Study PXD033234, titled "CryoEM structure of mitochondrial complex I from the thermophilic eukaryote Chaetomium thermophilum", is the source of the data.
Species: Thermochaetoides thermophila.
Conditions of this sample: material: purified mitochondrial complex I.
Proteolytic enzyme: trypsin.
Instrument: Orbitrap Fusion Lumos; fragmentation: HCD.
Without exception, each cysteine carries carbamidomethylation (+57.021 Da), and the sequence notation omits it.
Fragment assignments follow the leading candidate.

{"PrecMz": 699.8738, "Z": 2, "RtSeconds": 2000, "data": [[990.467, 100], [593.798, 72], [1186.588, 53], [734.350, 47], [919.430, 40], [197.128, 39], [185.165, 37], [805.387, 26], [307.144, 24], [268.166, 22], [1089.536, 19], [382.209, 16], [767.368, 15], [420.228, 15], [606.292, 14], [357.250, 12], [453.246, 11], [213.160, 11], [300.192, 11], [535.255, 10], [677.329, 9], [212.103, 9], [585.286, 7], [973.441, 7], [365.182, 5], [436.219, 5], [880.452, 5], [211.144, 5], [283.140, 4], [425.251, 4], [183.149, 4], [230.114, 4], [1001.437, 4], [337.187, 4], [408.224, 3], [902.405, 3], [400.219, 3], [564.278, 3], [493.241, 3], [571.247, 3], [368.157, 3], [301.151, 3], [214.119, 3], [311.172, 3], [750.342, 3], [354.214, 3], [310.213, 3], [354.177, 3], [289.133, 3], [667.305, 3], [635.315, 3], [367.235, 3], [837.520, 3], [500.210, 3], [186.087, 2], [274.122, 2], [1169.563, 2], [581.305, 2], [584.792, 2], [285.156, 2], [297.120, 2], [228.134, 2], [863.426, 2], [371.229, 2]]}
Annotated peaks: int(IP-CO) (183.149), a2 (185.165), int(AN) (186.087), int(PV) (197.128), int(IP) (211.144), b2 (213.160), int(PVA) (268.166), int(IC) (274.122), int(VAN) (285.156), y2-H2O (289.133), y2 (307.144), b3 (310.213), int(PVAN) (382.209), y3 (420.228), int(PVANA) (453.246), y4 (535.255), y12-H2O++ (584.792), y12-NH3++ (585.286), y12++ (593.798), y5 (606.292), y6 (677.329), y7 (734.350), y8 (805.387), y9-NH3 (902.405), y9 (919.430), y10-NH3 (973.441), y10 (990.467), y11 (1089.536), y12-NH3 (1169.563), y12 (1186.588)
Proposed peptides:
* VIPVANAGAADICK - almost certain
Elemental formula: C60H103N17O19S | Monoisotopic mass: 1397.7337 Da | Error: -0.5 ppm | Matched intensity: 81% | Bonds covered: 11 of 13 | Source protein: Cation-transporting ATPase-like protein (CTHT_0032200, G0S4Z4) | Species: Chaetomium thermophilum | Observed mass: 1397.733 Da | Order not shown by the fragments: V1-I2, C13-K14